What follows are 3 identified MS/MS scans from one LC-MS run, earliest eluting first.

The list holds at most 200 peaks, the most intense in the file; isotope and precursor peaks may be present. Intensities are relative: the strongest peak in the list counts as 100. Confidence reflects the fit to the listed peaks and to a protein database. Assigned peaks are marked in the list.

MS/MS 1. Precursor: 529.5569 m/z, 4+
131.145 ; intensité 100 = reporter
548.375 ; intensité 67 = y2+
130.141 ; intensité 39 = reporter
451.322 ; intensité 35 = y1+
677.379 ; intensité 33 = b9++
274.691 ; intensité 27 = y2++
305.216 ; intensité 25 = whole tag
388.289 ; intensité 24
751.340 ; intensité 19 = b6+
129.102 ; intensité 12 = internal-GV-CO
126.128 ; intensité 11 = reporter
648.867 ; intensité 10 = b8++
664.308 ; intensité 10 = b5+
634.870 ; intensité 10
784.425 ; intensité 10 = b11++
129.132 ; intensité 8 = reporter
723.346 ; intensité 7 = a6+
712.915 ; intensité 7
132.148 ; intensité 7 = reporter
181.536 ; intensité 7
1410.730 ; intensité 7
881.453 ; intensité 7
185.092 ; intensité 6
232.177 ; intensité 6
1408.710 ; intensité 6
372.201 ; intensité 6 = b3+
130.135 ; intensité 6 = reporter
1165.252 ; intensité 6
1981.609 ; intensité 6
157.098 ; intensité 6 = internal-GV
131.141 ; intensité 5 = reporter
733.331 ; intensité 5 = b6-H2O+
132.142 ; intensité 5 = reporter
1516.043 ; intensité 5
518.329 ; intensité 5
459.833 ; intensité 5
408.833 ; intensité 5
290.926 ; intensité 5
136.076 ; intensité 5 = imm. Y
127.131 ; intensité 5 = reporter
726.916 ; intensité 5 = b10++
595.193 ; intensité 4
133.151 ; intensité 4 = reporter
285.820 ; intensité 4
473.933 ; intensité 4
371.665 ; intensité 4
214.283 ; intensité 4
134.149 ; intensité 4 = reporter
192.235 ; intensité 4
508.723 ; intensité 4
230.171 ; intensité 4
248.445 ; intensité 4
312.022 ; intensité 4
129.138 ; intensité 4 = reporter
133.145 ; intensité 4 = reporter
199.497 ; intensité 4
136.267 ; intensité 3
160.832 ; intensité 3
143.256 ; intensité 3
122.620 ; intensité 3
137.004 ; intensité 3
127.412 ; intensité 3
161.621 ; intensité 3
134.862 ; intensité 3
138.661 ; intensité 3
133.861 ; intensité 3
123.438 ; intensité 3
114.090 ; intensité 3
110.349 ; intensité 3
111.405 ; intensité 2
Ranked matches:
1. SQRYESLK[TMTpro]GVDPK[TMTpro] (prob. 99%)

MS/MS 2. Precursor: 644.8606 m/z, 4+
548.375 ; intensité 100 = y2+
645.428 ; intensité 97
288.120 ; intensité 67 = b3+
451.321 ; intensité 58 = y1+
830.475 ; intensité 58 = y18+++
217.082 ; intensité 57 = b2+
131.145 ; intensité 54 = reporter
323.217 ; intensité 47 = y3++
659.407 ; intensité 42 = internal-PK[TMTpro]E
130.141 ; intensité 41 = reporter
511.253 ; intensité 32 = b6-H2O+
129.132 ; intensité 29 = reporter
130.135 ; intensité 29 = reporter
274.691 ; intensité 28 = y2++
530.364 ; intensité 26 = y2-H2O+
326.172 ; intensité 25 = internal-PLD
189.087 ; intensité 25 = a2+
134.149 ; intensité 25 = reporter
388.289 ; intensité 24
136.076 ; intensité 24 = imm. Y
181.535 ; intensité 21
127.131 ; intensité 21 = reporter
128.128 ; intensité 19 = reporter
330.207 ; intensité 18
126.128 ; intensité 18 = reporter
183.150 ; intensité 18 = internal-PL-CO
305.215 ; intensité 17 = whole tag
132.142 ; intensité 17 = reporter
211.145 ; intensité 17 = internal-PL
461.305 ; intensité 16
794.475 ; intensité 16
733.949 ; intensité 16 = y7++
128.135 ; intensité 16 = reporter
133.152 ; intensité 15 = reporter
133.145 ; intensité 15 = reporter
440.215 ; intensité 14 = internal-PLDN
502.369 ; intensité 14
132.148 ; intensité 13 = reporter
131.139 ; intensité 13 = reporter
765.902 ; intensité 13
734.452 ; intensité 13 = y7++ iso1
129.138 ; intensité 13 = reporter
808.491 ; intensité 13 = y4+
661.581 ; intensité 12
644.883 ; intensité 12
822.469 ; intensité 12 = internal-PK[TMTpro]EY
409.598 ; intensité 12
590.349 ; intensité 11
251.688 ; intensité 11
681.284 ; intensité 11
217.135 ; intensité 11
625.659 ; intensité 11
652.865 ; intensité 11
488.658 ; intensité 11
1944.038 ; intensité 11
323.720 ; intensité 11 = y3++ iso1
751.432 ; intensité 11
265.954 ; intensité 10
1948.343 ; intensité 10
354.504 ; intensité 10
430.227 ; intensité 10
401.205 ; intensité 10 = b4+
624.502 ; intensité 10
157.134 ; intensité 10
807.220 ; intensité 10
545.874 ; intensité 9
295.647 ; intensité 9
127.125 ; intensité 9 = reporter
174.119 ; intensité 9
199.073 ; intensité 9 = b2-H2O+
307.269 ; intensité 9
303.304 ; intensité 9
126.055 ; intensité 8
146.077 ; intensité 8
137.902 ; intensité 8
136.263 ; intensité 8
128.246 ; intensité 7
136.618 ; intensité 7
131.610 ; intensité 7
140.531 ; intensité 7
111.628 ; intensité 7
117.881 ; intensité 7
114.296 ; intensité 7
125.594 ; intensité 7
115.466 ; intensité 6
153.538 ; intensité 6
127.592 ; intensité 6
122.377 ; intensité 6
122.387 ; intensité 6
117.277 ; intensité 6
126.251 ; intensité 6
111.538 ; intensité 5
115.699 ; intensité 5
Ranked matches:
1. SEALAGAPLDNAPK[TMTpro]EYPPK[TMTpro] (prob. 99%)

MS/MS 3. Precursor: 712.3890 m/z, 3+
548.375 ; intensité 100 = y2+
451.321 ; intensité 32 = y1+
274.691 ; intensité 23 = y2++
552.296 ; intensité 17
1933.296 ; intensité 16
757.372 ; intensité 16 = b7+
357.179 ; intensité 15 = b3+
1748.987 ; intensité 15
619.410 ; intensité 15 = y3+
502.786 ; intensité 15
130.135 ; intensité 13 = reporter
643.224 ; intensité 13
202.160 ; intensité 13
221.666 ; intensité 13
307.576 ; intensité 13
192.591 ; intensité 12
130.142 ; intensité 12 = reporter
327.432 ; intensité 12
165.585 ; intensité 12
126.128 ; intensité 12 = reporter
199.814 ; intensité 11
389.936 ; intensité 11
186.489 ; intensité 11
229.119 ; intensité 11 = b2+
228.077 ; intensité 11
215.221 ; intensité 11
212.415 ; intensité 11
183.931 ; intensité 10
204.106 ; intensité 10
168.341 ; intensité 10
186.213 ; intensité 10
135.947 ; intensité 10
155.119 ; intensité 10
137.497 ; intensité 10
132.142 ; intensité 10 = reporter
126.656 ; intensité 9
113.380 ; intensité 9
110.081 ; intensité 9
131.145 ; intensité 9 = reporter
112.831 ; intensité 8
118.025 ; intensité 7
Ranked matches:
1. VEQALSEVASSLQSSAPK[TMTpro] (prob. 90%)

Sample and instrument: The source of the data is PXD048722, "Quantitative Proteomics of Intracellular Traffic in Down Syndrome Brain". The sample comes from Mus musculus. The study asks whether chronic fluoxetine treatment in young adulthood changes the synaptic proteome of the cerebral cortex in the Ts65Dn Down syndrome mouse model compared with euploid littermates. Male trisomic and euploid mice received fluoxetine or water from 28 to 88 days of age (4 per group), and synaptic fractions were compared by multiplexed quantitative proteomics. Sample details: strain: Ts65Dn x B6C3F1 offspring; material: cerebral cortex synaptic fraction; extract: Triton-insoluble synaptic fraction. The digest was prepared with trypsin. MS used: Orbitrap Fusion.